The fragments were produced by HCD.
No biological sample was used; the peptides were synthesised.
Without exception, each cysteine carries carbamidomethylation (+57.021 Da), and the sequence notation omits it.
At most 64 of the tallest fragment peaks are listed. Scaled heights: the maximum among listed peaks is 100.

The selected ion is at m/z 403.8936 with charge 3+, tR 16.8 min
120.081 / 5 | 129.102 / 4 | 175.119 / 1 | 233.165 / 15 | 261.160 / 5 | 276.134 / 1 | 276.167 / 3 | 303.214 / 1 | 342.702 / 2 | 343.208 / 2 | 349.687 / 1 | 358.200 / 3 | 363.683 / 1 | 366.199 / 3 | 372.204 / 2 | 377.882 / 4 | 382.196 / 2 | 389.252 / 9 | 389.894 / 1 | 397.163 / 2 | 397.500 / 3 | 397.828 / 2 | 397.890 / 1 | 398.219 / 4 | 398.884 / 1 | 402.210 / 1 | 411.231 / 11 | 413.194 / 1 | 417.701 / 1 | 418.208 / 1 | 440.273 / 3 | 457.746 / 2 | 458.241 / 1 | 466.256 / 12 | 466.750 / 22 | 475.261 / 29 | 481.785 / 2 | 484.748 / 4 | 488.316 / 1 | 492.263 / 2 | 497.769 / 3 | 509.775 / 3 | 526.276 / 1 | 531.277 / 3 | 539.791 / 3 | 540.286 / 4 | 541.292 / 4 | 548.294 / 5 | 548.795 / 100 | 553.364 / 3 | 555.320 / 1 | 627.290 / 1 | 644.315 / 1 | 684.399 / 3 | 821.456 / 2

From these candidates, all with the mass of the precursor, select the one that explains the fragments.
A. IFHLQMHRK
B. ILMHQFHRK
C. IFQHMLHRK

IFQHMLHRK, option C. The b and y ion matches total 6 for A, 4 for B and 10 for C.

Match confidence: very high, 99%
Peak annotations: {"548.795": "y8^2", "475.261": "y7^2", "466.750": "y7-17^2", "233.165": "a2", "411.231": "y6^2", "120.081": "Imm-F", "261.160": "b2", "540.286": "y8-17^2", "398.219": "parent-17^3", "129.102": "y1-18", "684.399": "y5", "440.273": "y3", "366.199": "y8^3", "821.456": "y6", "397.163": "internal-QHM", "342.702": "y5^2", "526.276": "b4", "397.890": "parent-18^3", "413.194": "internal-FQH", "276.134": "internal-FQ", "303.214": "y2"}